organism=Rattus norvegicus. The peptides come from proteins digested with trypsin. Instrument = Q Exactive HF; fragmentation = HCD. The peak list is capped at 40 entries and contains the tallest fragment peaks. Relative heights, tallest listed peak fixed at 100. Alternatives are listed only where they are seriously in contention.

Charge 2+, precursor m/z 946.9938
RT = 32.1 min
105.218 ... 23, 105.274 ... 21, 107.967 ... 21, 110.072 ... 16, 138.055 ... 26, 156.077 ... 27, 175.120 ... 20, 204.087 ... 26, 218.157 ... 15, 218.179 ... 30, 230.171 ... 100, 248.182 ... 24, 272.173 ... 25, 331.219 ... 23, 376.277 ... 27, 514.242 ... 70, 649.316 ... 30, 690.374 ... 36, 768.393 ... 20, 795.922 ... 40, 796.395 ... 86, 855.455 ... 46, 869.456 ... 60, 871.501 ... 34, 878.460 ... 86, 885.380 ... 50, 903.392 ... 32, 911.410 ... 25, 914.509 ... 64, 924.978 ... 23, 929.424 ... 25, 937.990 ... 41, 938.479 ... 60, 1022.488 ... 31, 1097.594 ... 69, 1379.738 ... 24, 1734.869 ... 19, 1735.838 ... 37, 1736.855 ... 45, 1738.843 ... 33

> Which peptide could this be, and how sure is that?
[+229.1629]-TGC[+57.0215]TFPEK[+229.1629]PNFH
Match probability: 99%

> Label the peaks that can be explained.
110.07 -> immonium H; 156.08 -> y1; 230.17 -> tag ion; 331.22 -> b1; 514.24 -> y4; 649.32 -> b4; 690.37 -> b8++; 768.39 -> a5; 795.92 -> b10++; 796.40 -> b5; 869.46 -> b11++; 871.50 -> y5; 937.99 -> p-H2O++; 938.48 -> p-NH3++; 1022.49 -> b7; 1097.59 -> y7; 1379.74 -> b8

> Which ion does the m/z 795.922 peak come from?
That's b10++ at m/z 795.922, in other words the first 10 residues (TGCTFPEKPN), charge 2+.